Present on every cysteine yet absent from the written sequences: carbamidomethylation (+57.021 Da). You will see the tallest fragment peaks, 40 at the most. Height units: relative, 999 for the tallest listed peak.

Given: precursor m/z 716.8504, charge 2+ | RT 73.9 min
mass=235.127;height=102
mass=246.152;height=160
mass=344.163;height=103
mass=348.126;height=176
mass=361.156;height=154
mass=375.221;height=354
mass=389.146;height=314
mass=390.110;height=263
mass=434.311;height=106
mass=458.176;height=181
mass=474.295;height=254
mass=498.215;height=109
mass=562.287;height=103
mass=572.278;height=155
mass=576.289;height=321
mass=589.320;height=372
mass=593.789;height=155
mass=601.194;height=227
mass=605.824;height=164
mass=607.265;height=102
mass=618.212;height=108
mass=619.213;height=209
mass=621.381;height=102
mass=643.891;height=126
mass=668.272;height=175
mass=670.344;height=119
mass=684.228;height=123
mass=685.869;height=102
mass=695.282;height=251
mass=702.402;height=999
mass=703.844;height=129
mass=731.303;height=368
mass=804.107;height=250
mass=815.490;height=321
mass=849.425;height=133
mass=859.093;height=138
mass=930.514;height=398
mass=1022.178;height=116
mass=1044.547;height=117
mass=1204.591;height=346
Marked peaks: 375.221 is y3 +LDK, 474.295 is y4 +V, 589.320 is y5 +D, 702.402 is y6 +L, 815.490 is y7 +I, 930.514 is y8 +D, 1044.547 is y9 +N, 1204.591 is y10 +C, 389.146 is b3 +(fo)-SIC, 618.212 is b5 +ND, 731.303 is b6 +I, 593.789 is y10-H2O²⁺, 601.194 is b5-NH3, 361.156 is a3, 390.110 is int CND
ID: (fo)-SICNDILDVLDK [fairly confident, 85%] / S(fo)ICNDILDVLDK [doubtful, 5%]
Modified residues: formylation on the N-terminus
Monoisotopic mass: 1431.6915 Da
Mass error: -3.7 ppm
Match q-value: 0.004
Precursor neutral mass: 1431.686 Da
Order taken from the database: S1-I2, L10-K12

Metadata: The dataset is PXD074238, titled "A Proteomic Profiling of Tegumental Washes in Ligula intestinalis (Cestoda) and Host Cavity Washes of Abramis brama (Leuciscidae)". Recorded for this sample: extract: PBS wash with protease inhibitors. Cleavage enzyme: trypsin. Acquired on timsTOF Pro.